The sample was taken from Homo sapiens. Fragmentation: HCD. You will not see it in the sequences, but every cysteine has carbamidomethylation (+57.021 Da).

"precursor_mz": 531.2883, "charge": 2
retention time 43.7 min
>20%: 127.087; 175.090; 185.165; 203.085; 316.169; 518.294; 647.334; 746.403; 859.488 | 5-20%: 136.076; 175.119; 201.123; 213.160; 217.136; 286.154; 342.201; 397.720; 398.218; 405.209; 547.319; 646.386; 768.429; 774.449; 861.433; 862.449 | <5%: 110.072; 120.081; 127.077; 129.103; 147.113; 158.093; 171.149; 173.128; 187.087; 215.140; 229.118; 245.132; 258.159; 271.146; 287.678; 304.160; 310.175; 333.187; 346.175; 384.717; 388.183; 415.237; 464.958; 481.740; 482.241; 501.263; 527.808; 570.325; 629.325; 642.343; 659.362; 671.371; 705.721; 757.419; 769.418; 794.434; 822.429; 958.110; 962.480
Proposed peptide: AMLVEITER - 0.99
Mods: none; Precursor error: +3.2 ppm; Matched intensity: 74%; From protein: tRNA N6-adenosine threonylcarbamoyltransferase (OSGEP, Q9NPF4); Neutral mass: 1060.562 Da
What each peak is:
| m/z | ion |
|---|---|
| 158.093 | y1-NH3+ |
| 175.090 | a2+ |
| 175.119 | y1+ |
| 185.165 | int LV-CO |
| 201.123 | int VE-CO |
| 203.085 | b2+ |
| 213.160 | int LV |
| 215.140 | int IT |
| 217.136 | int ML-CO |
| 229.118 | int VE |
| 245.132 | int ML |
| 286.154 | y2-H2O+ |
| 304.160 | y2+ |
| 316.169 | b3+ |
| 342.201 | int LVE |
| 388.183 | y3-NH3+ |
| 405.209 | y3+ |
| 415.237 | b4+ |
| 501.263 | y4-NH3+ |
| 518.294 | y4+ |
| 629.325 | y5-H2O+ |
| 647.334 | y5+ |
| 746.403 | y6+ |
| 859.488 | y7+ |